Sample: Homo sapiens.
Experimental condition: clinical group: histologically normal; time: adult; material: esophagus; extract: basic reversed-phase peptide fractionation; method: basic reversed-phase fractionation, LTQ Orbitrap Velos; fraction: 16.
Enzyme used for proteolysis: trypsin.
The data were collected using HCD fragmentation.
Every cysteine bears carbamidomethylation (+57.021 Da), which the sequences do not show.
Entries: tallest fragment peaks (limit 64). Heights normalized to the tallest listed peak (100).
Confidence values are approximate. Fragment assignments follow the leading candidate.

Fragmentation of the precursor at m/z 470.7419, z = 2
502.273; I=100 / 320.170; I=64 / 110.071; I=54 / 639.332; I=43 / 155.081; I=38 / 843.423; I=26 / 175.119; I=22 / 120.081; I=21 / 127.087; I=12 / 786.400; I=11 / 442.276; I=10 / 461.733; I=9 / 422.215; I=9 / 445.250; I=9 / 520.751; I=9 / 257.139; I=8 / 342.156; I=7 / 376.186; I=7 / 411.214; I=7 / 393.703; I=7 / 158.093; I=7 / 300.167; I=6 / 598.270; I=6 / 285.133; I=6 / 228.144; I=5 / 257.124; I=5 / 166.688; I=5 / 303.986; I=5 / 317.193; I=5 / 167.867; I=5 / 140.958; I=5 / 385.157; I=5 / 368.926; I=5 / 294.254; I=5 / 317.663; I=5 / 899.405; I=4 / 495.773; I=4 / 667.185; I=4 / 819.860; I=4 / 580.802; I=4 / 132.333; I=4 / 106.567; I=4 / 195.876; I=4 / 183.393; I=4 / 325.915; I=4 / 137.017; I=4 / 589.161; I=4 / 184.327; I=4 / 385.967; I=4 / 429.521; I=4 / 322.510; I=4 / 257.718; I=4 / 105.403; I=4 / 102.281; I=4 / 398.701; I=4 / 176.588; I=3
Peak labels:
ion	m/z
y_5	502.273
y_6++	320.170
imm H	110.071
y_6	639.332
b_2	155.081
y_8	843.423
y_1	175.119
imm F	120.081
a_2	127.087
y_7	786.400
parent-H2O++	461.733
y_8++	422.215
y_4	445.250
FH-CO internal	257.139
GFH internal	342.156
y_7++	393.703
y_1-NH3	158.093
y_3-NH3	300.167
FH internal	285.133
y_2-H2O	228.144
GQA internal	257.124
y_3	317.193
Best hit: PGFHGQAAR (0.99)
Mods: none
Chemical formula: C41H61N15O11
Monoisotopic mass: 939.4675 Da
Matched intensity: 74%
Observed mass: 939.469 Da
Order not shown by the fragments: none